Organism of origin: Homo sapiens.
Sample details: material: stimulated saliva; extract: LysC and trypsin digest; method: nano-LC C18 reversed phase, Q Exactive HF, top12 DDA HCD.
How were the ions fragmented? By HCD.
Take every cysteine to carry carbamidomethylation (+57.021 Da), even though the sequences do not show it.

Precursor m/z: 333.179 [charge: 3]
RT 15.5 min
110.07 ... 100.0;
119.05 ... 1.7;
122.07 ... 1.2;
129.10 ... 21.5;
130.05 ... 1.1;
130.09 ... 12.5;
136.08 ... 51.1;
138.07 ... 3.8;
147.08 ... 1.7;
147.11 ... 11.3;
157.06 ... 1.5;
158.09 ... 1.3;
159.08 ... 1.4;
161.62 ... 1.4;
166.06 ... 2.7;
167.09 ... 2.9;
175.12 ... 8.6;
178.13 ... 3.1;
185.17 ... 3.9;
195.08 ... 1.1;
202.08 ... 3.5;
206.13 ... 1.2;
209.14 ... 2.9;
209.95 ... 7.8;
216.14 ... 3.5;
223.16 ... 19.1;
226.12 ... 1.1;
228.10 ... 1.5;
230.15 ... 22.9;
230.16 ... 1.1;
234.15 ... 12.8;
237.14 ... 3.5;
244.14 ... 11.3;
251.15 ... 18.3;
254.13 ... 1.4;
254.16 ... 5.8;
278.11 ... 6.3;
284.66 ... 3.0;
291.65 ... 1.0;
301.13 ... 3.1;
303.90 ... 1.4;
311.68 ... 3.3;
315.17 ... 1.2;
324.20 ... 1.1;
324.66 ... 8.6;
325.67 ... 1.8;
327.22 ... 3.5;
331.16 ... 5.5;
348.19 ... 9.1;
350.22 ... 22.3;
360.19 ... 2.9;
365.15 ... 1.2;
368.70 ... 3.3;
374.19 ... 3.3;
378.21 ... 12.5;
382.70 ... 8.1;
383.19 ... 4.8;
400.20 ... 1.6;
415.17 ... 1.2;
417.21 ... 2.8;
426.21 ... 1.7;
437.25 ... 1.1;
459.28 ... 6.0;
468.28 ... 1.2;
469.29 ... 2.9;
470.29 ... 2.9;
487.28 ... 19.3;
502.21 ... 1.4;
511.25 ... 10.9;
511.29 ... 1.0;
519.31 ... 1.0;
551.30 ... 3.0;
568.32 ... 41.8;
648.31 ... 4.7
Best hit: HIVHYNSK - 0.99
Modifications: none
Elemental formula: C45H68N14O12
Calculated monoisotopic mass: 996.5141 Da
Bond coverage: 6 of 7
From protein: Carbonic anhydrase 6 (CA6, P23280)
Identified fragments:
110.07  H immonium
136.08  Y immonium
350.22  b3
129.10  y1-H2O
487.28  b4
223.16  a2
251.15  b2
234.15  y2
130.09  y1-NH3
244.14  b4²⁺
147.11  y1
511.25  y4
348.19  y3
324.66  y5²⁺
382.70  b6²⁺
278.11  int(YN)
459.28  a4
331.16  y3-NH3
648.31  y5
216.14  y2-H2O
202.08  int(NS)
237.14  int(VH)
374.19  y6²⁺
301.13  int(HY)
209.14  int(VH-CO)
417.21  b7-H2O²⁺
325.67  b5²⁺
426.21  b7²⁺
400.20  int(VHY)
502.21  int(HYNS)
365.15  int(YNS)
415.17  int(HYN)